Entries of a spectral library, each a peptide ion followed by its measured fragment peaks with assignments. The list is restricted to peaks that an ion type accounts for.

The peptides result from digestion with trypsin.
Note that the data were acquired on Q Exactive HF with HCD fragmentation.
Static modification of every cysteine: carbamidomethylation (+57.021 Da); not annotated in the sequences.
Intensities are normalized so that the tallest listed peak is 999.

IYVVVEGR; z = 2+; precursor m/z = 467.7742
112.087	19	Imm-R-NH3
136.076	779	Imm-Y
157.109	12	y1-H2O
158.093	45	y1-NH3
171.149	119	internal VV-CO
175.119	101	y1
199.144	96	internal VV
201.123	11	internal VE-CO
215.114	37	y2-NH3
229.118	30	internal VE
232.141	280	y2
235.144	80	internal YV-CO
249.160	884	a2
263.139	54	internal YV
277.155	519	b2
298.213	21	internal VVV
328.187	16	internal VVE
344.156	48	y3-NH3
361.183	93	y3
362.207	29	internal YVV
376.223	79	b3
427.255	13	internal VVVE
443.225	35	y4-NH3
460.251	328	y4
542.293	12	y5-NH3
559.320	611	y5
641.360	12	y6-NH3
658.388	999	y6
821.451	277	y7
P(correct): 0.99

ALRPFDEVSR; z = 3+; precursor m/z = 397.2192
102.055	274	Imm-E
112.087	217	Imm-R-NH3
120.081	548	Imm-F
157.109	152	y1-H2O
157.134	957	a2
158.093	196	y1-NH3
171.119	54	b3++
175.119	850	y1
181.114	70	y3++
185.129	177	b2
187.108	126	internal VS
217.082	110	internal DE-CO
245.077	112	internal DE
245.124	184	y2-NH3
254.161	73	internal RP
262.151	678	y2
270.193	87	internal LR
313.235	61	a3
341.230	429	b3
343.209	92	y3-H2O
344.193	64	y3-NH3
360.156	89	internal PFD
361.220	999	y3
438.283	51	b4
472.251	231	y4-H2O
490.262	576	y4
494.254	130	y8-H2O++
494.746	98	y8-NH3++
503.259	777	y8++
516.258	305	internal RPFD
550.797	94	y9-H2O++
557.356	201	a5
559.802	557	y9++
585.350	211	b5
587.278	51	y5-H2O
605.289	466	y5
700.377	311	b6
752.357	117	y6
829.420	135	b7
849.410	149	y7
P(correct): 0.99

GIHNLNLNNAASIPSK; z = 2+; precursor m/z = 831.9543
110.072	271	Imm-H
129.103	77	y1-H2O
130.087	42	y1-NH3
143.118	30	a2
147.113	141	y1
157.097	26	internal PS-CO
173.129	17	internal SI-CO
185.092	63	internal PS
186.088	10	internal NA
200.140	12	internal NL-CO
201.124	12	internal SI
216.135	39	y2-H2O
224.114	11	internal HN-CO
228.135	20	internal NL
234.145	150	y2
252.109	94	internal HN
290.161	153	b3-H2O
308.172	212	b3
313.187	88	y3-H2O
331.198	999	y3
342.177	11	internal NLN
365.193	22	internal IHN
394.220	29	y8++
422.215	136	b4
444.282	59	y4
479.236	19	internal HNLN
487.246	16	b9-NH3++
495.760	28	b9++
507.304	37	a5
518.273	10	b5-NH3
522.765	26	b10-NH3++
531.279	56	b10++
531.315	45	y5
535.299	89	b5
558.285	11	b11-NH3++
601.308	12	b12-H2O++
602.351	31	y6
632.315	21	b6-NH3
649.342	48	b6
673.388	16	y7
734.431	11	a7
738.384	20	y14-NH3++
745.398	16	b7-NH3
746.897	84	y14++
762.425	47	b7
787.432	16	y8
823.437	28	parent-NH3++
876.468	25	b8
901.474	37	y9
973.486	10	b9-NH3
990.510	25	b9
1014.557	26	y10
1044.520	15	b10-NH3
1061.549	35	b10
1115.559	18	b11-NH3
1128.602	53	y11
1132.586	37	b11
1201.607	53	b12-H2O
1219.617	40	b12
1241.685	36	y12
1314.691	40	b13-H2O
1332.703	45	b13
1338.703	10	y13-NH3
1355.728	45	y13
P(correct): 0.99

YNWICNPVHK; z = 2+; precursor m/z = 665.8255
110.072	427	Imm-H
129.103	279	y1-H2O
130.087	166	y1-NH3
136.076	999	Imm-Y
147.113	248	y1
159.092	534	Imm-W
197.129	53	internal PV
212.103	46	internal NP
250.119	89	a2
261.087	136	b2-NH3
266.161	164	y2-H2O
272.176	132	internal WI-CO
273.135	84	internal NW-CO
275.081	64	internal CN
278.114	579	b2
284.172	287	y2
300.171	45	internal WI
301.130	56	internal NW
334.187	44	internal PVH
447.167	60	b3-NH3
464.193	159	b3
471.202	53	internal CNPV
480.293	244	y4
518.754	68	y8-NH3++
594.336	88	y5
754.366	434	y6
867.451	304	y7
1053.530	212	y8
P(correct): 0.99

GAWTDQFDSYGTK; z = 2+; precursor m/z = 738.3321
101.072	94	a2
120.081	87	Imm-F
129.066	49	b2
129.103	110	y1-H2O
130.087	58	y1-NH3
136.076	102	Imm-Y
147.113	87	y1
159.077	27	internal GT
159.092	999	Imm-W
217.082	26	internal TD
244.093	34	internal DQ
248.161	36	y2
258.124	23	internal AW
260.140	35	internal WT-CO
270.124	20	internal WT-H2O
288.134	45	internal WT
297.135	28	b3-H2O
305.182	120	y3
315.145	78	b3
327.130	13	internal TDQ-H2O
345.141	21	internal TDQ
385.151	17	internal WTD-H2O
391.162	18	internal DQF
403.161	27	internal WTD
416.193	31	b4
468.246	76	y4
537.268	14	y5-H2O
555.278	135	y5
670.305	106	y6
817.372	128	y7
927.421	19	y8-H2O
928.404	58	y8-NH3
945.431	74	y8
1042.447	17	y9-H2O
1060.458	159	y9
1143.494	22	y10-H2O
1161.506	177	y10
P(correct): 0.99